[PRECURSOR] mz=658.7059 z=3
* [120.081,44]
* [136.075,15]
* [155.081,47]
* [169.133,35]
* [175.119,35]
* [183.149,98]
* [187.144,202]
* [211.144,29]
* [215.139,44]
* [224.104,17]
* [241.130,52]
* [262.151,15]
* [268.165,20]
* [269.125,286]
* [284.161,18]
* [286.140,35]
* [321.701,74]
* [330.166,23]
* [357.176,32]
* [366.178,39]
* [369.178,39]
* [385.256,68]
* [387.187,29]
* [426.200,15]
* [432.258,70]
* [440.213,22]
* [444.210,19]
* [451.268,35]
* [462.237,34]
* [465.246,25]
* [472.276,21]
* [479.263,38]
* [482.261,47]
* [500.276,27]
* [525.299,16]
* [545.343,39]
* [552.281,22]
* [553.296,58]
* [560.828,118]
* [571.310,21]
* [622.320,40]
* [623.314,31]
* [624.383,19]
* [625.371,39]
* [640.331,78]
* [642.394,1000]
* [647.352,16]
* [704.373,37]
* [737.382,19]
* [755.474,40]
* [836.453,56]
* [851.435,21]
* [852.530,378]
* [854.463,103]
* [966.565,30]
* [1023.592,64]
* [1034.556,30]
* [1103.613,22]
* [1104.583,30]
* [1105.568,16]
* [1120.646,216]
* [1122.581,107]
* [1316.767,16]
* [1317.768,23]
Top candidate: TIDGLASPVPGNPLPLGLSR
Match probability: 99%
PTMs: none
Molecular formula: C88H148N24O27
Mass error: +0.7 ppm
Intensity explained: 86%
Backbone bonds with an ion: 16 of 19
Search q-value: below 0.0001
From protein: Protein TRIGALACTOSYLDIACYLGLYCEROL 4, chloroplastic (KIW84_014172, A0A9D5BMH1)
Position in protein: 23-42
Annotated peaks: y(1) 175.12 | y(2) 262.15 | y(4) 432.26 | y(5) 545.34 | y(6) 642.39 | y(6) 2+ 321.70 | y(7) 755.47 | y(8) 852.53 | y(9) 966.57 | y(10) 1023.59 | y(11) 1120.65 | y(11) 2+ 560.83 | y(13) 1316.77 | b(2) 215.14 | b(3) 330.17 | b(4) 387.19 | b(5) 500.28 | b(6) 571.31 | b(9) 854.46 | b(12) 1122.58 | y(6)-H2O 624.38 | y(6)-NH3 625.37 | y(11)-NH3 1103.61 | b(4)-H2O 369.18 | b(5)-H2O 482.26 | b(6)-H2O 553.30 | b(7)-H2O 640.33 | b(8)-H2O 737.38 | b(9)-H2O 836.45 | a(2) 187.14 | a(5) 472.28 | internal-PG 155.08 | internal-PL-CO 183.15 | internal-PL 211.14 | internal-PLG 268.17 | internal-PGN 269.13 | internal-SPV 284.16 | internal-IDG 286.14 | internal-DGLA 357.18 | internal-PGNP 366.18 | internal-PVPGN 465.25 | internal-PGNPL 479.26 | y(13) M+1 1317.77

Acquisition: The sample analysed here came from Lathyrus oleraceus. The sample: material: chloroplast membrane fraction; extract: sucrose gradient membrane fraction, in-gel tryptic digest. Peptides were produced with trypsin as the protease. The mass spectrometer was Orbitrap Eclipse.